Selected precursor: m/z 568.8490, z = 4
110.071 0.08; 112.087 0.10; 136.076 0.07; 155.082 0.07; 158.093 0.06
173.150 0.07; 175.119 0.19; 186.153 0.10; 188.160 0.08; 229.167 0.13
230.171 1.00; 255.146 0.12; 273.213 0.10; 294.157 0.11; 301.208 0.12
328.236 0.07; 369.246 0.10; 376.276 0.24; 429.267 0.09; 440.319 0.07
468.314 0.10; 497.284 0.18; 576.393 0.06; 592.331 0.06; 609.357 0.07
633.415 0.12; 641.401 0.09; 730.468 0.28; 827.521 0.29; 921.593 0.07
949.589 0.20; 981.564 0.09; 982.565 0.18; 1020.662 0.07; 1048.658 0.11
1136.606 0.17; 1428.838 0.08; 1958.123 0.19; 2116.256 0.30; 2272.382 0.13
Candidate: (tmt)-AAGYK(tmt)VSPGRPPGSIK(tmt)
Estimated confidence: 0.99
Molecular formula: C95[13C]12H177N24[15N]3O26 | Matched intensity: 55% | Backbone bonds with an ion: 10 of 15 | Protein: UPF0461 protein C5orf24 (C5orf24, Q7Z6I8) | Measured neutral mass: 2271.367 Da | Order not shown by the fragments: A2-G3, S7-R10, S14-I15
What each peak is: 112.087 is Imm-R-NH3; 136.076 is Imm-Y; 230.171 is cleaved tag; 273.213 is a1; 301.208 is b1; 376.276 is y1; 429.267 is b3; 576.393 is y3; 592.331 is b4; 633.415 is y4; 730.468 is y5; 827.521 is y6; 921.593 is a5; 949.589 is b5; 1020.662 is a6; 1048.658 is b6; 1428.838 is b10-NH3; 2272.382 is precursor

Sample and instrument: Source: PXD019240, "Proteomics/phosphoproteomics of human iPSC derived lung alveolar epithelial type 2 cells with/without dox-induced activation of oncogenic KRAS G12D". Biological source: Homo sapiens. The sample: strain: iPSC line with NKX2-1 GFP and SFTPC tdTomato reporters; material: iPSC-derived alveolar epithelial type 2 cells; genotype: doxycycline-inducible KRAS G12D in AAVS1; extract: whole proteome; tmt mix: doxycycline vs vehicle. Digested with trypsin. Acquisition instrument: Q Exactive HF-X. These are deconvoluted peaks, so an ion of higher charge, the precursor included, can appear at its 1+ m/z.